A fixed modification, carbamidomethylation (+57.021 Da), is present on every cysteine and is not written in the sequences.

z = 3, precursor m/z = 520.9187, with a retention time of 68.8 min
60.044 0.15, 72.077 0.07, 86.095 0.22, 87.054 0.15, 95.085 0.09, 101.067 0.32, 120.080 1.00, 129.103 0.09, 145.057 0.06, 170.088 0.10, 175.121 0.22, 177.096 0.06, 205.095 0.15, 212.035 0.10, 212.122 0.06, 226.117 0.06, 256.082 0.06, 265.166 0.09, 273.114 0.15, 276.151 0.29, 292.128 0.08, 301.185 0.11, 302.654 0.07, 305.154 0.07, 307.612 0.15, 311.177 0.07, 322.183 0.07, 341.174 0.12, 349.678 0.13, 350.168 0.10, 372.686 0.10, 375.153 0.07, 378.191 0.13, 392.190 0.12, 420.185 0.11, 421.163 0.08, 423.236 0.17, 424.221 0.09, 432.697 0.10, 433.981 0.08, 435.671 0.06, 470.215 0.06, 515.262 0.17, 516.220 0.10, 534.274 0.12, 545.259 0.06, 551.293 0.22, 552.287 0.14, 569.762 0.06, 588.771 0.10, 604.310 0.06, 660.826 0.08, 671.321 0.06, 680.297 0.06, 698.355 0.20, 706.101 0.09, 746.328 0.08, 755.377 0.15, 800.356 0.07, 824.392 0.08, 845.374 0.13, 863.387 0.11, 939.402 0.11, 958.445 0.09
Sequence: FGNTLADSGFQTFR 99%
Mods: none | Theoretical neutral mass: 1559.7369 Da | Mass error: -1.7 ppm | Share of listed intensity explained: 54% | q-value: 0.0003 | Residues the ladder does not order: F1-G2, N3-T4, L5-A6, D7-S8
Peak labels:
60.044: Imm-S
86.095: Imm-L/I
87.054: Imm-N
120.080: Imm-F
175.121: y1
205.095: b2
212.122: y3^2
276.151: y4^2
292.128: int(SGF)
322.183: y2
341.174: y5-17^2
378.191: y6^2
392.190: a4
420.185: b4
423.236: y3
470.215: y8-18^2
515.262: b5-18
534.274: y4-17
551.293: y4
604.310: b6
698.355: y5
755.377: y6
824.392: y7-18
845.374: b9-18
863.387: b9

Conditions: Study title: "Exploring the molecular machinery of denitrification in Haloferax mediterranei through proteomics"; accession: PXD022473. The sample is from Haloferax mediterranei ATCC 33500. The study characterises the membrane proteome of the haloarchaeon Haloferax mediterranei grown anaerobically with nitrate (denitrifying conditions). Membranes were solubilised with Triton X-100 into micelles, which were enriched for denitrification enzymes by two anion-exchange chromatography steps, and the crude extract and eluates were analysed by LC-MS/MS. Proteins were proteolysed with trypsin. Which fragmentation method? CID.